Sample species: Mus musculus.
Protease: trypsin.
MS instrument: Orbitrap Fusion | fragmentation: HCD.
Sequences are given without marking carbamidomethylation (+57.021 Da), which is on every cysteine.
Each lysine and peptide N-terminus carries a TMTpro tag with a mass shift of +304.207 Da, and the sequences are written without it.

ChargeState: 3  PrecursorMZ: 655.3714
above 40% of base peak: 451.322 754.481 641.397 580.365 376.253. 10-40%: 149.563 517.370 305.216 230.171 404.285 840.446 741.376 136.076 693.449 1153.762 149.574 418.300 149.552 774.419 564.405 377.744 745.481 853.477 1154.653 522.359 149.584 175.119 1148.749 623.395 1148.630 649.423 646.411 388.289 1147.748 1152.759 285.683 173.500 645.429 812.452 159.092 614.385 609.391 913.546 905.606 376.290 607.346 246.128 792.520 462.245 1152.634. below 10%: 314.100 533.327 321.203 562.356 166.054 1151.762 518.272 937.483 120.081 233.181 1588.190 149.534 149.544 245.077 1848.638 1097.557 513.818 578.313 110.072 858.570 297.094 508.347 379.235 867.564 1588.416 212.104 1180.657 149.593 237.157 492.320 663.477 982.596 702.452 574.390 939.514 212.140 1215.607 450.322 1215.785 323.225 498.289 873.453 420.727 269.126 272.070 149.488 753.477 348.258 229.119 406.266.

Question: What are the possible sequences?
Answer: APPALIDECIEK - 0.99

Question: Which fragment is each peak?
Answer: [(451.322, "y1"), (580.365, "y2"), (693.449, "y3"), (853.477, "y4"), (1097.557, "y6"), (376.253, "b1"), (641.397, "b4"), (754.481, "b5"), (867.564, "b6"), (982.596, "b7"), (562.356, "y2-H2O"), (348.258, "a1"), (379.235, "int PPAL"), (492.320, "int PPALI"), (607.346, "int PPALID"), (305.216, "tag ion")]

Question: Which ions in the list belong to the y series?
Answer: y1, y2, y3, y4 and y6.

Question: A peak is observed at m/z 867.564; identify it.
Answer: m/z 867.564 = b6; the first 6 residues (APPALI), charge 1+.

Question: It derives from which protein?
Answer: TBC1 domain family member 1 (Tbc1d1, Q60949), residues 188 to 199.

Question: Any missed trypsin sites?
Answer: Missed sites: 0.